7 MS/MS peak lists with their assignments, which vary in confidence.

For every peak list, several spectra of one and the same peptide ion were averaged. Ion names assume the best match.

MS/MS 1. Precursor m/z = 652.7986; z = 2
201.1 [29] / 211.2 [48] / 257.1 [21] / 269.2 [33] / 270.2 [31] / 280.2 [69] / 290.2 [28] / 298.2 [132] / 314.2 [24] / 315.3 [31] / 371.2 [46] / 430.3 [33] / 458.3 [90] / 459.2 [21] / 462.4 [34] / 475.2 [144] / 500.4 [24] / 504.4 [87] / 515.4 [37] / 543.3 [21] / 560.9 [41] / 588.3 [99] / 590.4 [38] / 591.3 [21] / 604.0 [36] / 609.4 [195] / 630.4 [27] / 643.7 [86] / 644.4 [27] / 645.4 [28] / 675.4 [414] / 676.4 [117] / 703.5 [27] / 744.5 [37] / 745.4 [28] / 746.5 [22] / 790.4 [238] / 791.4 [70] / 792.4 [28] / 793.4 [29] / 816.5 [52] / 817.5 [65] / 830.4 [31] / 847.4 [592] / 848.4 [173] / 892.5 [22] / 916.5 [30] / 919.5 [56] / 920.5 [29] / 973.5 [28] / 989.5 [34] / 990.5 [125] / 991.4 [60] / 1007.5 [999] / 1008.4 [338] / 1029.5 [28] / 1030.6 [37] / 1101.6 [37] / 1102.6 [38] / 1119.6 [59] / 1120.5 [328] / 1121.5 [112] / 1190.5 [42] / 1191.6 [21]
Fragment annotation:
mz,ion
290.2,y2+ +DR
475.2,y4+ +GQ
588.3,y5+ +I
675.4,y6+ +S
790.4,y7+ +N[Deamidated]
847.4,y8+ +G
1007.5,y9+ +C[Carbamidomethyl]
504.4,y9++
1120.5,y10+ +I
560.9,y10++
609.4,y11++ +P
298.2,b3+ +SPI
458.3,b4+ +C[Carbamidomethyl]
515.4,b5+ +G
630.4,b6+ +N[Deamidated]
989.5,y9-H2O+
990.5,y9-NH3+
280.2,b3-H2O+
430.3,a4+
643.7,parent-H2O++
459.2,b4+ 13C
676.4,y6+ 13C
791.4,y7+ 13C
848.4,y8+ 13C
991.4,y9-NH3+ 13C
1008.4,y9+ 13C
1121.5,y10+ 13C
Top candidate: SPIC[Carbamidomethyl]GN[Deamidated]SIGQDR [99%]

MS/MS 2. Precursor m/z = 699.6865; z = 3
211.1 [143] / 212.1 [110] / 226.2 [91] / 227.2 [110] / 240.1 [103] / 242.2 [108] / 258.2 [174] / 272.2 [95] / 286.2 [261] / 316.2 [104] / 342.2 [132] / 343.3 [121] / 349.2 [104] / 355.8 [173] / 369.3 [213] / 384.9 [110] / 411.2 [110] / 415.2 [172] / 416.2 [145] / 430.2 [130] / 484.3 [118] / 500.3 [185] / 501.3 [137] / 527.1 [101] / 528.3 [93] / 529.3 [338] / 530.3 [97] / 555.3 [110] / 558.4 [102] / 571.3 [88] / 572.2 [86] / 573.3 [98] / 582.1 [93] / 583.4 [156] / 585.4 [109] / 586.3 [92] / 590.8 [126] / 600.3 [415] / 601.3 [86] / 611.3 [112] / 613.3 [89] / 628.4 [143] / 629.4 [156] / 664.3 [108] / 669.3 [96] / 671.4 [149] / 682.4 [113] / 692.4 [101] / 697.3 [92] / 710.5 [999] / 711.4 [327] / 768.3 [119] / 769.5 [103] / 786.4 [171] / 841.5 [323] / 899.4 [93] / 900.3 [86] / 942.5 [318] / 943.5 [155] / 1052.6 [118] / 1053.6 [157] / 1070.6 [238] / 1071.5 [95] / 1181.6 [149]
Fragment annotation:
mz,ion
613.3,y5+
710.5,y6+ +P
355.8,y6++
841.5,y7+ +M
942.5,y8+ +T
1070.6,y9+ +Q
286.2,b2+ +VW
415.2,b3+ +E
529.3,b4+ +N
628.4,b5+ +V
786.4,b7+ +SA
899.4,b8+ +L
1053.6,y9-NH3+
1181.6,y10-NH3+
611.3,b5-NH3+
258.2,a2+ or y2-H2O+
530.3,b4+ 13C
711.4,y6+ 13C
943.5,y8+ 13C
1071.5,y9+ 13C
Top candidate: VWENVSALQQTMPL[Label:13C(6)]MSEK [99%]

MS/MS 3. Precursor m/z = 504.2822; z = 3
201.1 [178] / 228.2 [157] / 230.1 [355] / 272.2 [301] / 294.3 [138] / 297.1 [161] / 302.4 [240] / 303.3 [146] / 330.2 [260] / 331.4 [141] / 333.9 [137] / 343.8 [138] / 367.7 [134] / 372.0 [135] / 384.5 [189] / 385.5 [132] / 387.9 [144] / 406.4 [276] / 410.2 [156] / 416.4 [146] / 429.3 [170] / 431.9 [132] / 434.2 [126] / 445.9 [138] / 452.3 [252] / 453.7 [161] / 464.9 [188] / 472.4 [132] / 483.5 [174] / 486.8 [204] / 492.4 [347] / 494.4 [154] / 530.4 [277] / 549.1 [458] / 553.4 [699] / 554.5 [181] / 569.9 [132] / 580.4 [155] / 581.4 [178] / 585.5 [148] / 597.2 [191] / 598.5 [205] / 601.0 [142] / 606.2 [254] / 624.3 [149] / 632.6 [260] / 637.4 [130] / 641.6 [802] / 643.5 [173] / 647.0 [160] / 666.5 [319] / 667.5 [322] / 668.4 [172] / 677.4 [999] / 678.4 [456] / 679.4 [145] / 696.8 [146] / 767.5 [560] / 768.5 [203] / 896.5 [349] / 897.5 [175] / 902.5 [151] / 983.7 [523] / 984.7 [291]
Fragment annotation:
mz,ion
272.2,y2+ +PR
666.5,y5+ +L[Label:13C(6)]FK
333.9,y5++
767.5,y6+ +T
384.5,y6++
896.5,y7+ +E
983.7,y8+ +S
492.4,y8++
549.1,y9++ +L
641.6,y11++ +AN
230.1,b2+ +TQ
530.4,y4-NH3+
768.5,y6+ 13C
897.5,y7+ 13C
984.7,y8+ 13C
Top candidate: TQANLSETL[Label:13C(6)]FKPR [99%]

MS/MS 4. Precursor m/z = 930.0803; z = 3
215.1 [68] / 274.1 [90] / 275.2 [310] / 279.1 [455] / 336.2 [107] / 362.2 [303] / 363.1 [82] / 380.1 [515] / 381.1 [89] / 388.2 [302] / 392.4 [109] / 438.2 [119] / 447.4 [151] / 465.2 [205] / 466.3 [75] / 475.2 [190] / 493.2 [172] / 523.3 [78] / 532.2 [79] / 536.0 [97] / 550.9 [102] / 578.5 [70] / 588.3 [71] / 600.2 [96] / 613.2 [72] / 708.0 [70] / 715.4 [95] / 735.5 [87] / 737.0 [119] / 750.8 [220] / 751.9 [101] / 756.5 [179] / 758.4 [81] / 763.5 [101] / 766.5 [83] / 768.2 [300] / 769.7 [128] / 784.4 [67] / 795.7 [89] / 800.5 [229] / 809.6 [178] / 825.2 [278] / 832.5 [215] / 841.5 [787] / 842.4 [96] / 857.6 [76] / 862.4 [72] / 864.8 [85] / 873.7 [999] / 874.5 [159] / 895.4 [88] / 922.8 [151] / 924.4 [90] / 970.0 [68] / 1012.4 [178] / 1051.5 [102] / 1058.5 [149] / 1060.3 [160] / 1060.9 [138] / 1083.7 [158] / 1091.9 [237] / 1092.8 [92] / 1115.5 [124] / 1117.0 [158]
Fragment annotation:
mz,ion
388.2,y4+
763.5,y7+ +VM[Oxidation]E
1058.5,y10+ +HTG
1115.5,y11+ +G
825.2,y16++
873.7,y17++ +P
1012.4,y19++ +NY
1091.9,y20++ +C[Carbamidomethyl]
279.1,b2+ +YD
380.1,b3+ +T
493.2,b4+ +I
362.2,b3-H2O+
475.2,b4-H2O+
588.3,b5-H2O+
862.4,b7-H2O+
465.2,a4+
924.4,parent-H2O+++
363.1,b3-H2O+ 13C
381.1,b3+ 13C
Top candidate: YDTIIC[Carbamidomethyl]NYPN[Deamidated]GDM[Oxidation]VGHTGVM[Oxidation]EAAVK [90%]

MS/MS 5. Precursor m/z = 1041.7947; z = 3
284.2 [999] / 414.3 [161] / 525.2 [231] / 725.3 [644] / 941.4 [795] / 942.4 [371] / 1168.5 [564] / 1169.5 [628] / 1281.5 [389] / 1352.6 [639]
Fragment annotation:
mz,ion
725.3,y5+
941.4,y7+ +TD
1168.5,y9+ +QV
1281.5,y10+ +L
1352.6,y11+ +A
942.4,y7+ 13C
Top candidate: SMLTSQQDENDNPVPDALQVTDEEYER [60%]

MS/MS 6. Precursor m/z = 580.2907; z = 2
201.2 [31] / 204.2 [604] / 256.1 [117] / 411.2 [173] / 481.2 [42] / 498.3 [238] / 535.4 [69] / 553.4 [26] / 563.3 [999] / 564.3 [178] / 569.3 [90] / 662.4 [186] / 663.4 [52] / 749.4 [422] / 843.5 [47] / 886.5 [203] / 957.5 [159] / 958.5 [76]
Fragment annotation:
mz,ion
204.2,y2+ +GK
563.3,y5+ +PFD
662.4,y6+ +V
749.4,y7+ +S
886.5,y8+ +H
957.5,y9+ +A
411.2,b4+
498.3,b5+ +S
256.1,b3-H2O+
481.2,b5-NH3+
569.3,a6+
564.3,y5+ 13C
663.4,y6+ 13C
958.5,y9+ 13C
Top candidate: TTAHSVPFDGK [99%]

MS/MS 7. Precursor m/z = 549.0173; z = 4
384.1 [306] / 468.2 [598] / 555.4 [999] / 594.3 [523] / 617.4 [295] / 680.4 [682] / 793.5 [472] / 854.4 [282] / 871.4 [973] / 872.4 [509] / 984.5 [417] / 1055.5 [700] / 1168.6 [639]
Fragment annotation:
mz,ion
594.3,y4+
871.4,y6+ +NY
984.5,y7+ +L
1055.5,y8+ +A
1168.6,y9+ +L
555.4,y14+++
680.4,b18+++
854.4,y6-NH3+
872.4,y6+ 13C
Top candidate: TNNSIASSHILALNYDHWH [90%]

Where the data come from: Sample from Escherichia coli. Fragmentation used: HCD. MS2 resolution: low (0.5 m/z tolerance).